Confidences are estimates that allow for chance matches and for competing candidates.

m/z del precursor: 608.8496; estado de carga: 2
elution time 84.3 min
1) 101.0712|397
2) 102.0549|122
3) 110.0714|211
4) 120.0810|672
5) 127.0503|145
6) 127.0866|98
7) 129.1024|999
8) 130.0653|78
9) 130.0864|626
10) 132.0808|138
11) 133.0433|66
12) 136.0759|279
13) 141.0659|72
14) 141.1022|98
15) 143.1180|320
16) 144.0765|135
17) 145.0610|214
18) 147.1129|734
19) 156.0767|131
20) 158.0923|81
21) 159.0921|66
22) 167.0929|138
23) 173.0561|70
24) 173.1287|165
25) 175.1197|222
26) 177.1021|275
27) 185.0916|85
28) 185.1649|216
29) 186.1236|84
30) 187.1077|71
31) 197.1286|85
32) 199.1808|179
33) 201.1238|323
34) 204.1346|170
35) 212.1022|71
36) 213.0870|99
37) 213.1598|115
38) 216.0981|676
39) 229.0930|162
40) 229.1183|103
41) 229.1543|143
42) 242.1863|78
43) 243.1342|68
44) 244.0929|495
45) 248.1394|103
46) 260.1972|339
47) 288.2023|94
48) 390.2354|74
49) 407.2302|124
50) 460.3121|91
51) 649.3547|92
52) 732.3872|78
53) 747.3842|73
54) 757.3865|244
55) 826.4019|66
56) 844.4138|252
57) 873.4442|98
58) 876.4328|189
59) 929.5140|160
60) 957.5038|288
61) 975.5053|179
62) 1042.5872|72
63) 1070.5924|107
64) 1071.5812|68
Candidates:
1) (cam)-SREVIDSIIK (confidence 45%)
2) SRE(cam)VIDSIIK (confidence 15%)
3) SREVID(cam)SIIK (confidence 5%)
4) none of these (confidence 35%)
Same sequence; the site is what is uncertain.
Fragment annotation (first sequence): 147.1129 y1+ | 260.1972 y2+ | 460.3121 y4+ | 145.0610 b1+ | 757.3865 b6+ | 844.4138 b7+ | 957.5038 b8+ | 1070.5924 b9+ | 129.1024 y1-H2O+ | 130.0864 y1-NH3+ | 242.1863 y2-H2O+ | 826.4019 b7-H2O+ | 1042.5872 a9+ | 102.0549 immonium E

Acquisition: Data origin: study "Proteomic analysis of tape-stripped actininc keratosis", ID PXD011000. Material from Homo sapiens was analysed. Conditions of this sample: material: skin stratum corneum (tape strip); clinical group: actinic keratosis lesion. Protein digestion was performed with trypsin. Acquired on Q Exactive with HCD.